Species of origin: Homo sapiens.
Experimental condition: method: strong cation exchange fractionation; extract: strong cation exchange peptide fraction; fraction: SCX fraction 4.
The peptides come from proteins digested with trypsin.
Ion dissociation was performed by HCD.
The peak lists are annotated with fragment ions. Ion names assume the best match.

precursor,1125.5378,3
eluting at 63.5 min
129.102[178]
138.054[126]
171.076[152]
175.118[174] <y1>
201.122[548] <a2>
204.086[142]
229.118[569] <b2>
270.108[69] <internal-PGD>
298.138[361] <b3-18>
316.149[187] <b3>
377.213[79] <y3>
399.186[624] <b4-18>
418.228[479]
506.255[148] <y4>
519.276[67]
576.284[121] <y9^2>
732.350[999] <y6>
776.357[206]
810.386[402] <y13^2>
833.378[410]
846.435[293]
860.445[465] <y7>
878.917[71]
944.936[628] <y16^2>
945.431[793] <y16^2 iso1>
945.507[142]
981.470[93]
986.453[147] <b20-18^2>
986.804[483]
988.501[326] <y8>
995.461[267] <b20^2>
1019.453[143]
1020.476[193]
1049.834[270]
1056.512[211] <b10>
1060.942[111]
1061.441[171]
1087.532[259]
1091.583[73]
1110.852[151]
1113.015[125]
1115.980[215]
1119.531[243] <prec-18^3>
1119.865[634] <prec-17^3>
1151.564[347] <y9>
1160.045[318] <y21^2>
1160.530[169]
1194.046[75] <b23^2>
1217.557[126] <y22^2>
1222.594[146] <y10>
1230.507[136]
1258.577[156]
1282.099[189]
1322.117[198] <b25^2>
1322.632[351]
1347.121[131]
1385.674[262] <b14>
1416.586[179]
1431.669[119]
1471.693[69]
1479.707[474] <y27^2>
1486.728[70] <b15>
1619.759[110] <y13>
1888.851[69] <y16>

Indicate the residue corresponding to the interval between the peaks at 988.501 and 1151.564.
The interval measures 163.063 and matches tyrosine (Y), residue mass 163.063.

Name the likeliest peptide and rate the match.
DLSTPGLEKDSGGKTPGDFSYAYQKPEETTR
Assignment confidence: confident, 99%

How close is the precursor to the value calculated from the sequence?
Expected m/z 1125.5389; deviation -1.0 ppm.

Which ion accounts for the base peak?
m/z 732.350 is labelled y6, which refers to the last 6 residues (PEETTR), charge 1+.

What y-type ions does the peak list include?
y1, y3, y4, y6, y7, y8, y9, y10, y13, y16, y21, y22 and y27.